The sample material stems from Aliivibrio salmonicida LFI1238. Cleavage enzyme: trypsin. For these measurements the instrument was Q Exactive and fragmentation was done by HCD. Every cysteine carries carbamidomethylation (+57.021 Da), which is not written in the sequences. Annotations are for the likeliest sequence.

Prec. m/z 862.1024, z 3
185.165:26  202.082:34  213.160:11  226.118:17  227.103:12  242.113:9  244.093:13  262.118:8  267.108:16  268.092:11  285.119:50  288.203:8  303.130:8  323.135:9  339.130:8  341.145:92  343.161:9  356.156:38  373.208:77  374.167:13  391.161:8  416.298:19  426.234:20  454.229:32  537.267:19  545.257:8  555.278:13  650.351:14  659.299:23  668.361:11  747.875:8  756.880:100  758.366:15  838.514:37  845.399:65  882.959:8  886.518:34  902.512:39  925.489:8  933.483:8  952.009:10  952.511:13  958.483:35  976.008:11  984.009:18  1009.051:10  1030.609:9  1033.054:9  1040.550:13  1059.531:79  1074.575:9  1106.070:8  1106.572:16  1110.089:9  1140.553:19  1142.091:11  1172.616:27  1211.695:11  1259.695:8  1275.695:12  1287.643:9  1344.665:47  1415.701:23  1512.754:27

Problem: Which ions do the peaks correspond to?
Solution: y3 +LRK at 416.298, y7 at 902.512, y8 +K at 1030.609, y10 +NM at 1275.695, y14²⁺ at 882.959, y15²⁺ +T at 933.483, y16²⁺ +T at 984.009, y17²⁺ +L at 1040.550, y18²⁺ +M at 1106.070, b2 +NS at 202.082, b3 +T at 303.130, b4 +A at 374.167, y7-CH4SO at 838.514, y10-CH4SO at 1211.695, y16-CH4SO²⁺ at 952.009, b3-H2O at 285.119, b4-H2O at 356.156, y16-CH4SO²⁺ iso1 at 952.511, y18²⁺ iso1 at 1106.572

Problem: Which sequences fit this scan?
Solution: NSTAMLTTFNEVNMKPIM(ox)ELRK 95%

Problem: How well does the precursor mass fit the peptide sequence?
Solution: Referenced to the computed m/z of 862.1026, the error is -0.2 ppm.

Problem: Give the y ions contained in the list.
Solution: y3, y7, y8, y10, y14, y15, y16, y17 and y18.

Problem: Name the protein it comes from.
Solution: Dihydrolipoyllysine-residue succinyltransferase component of 2-oxoglutarate dehydrogenase complex (sucB, B6EHV5), residues 195 to 216.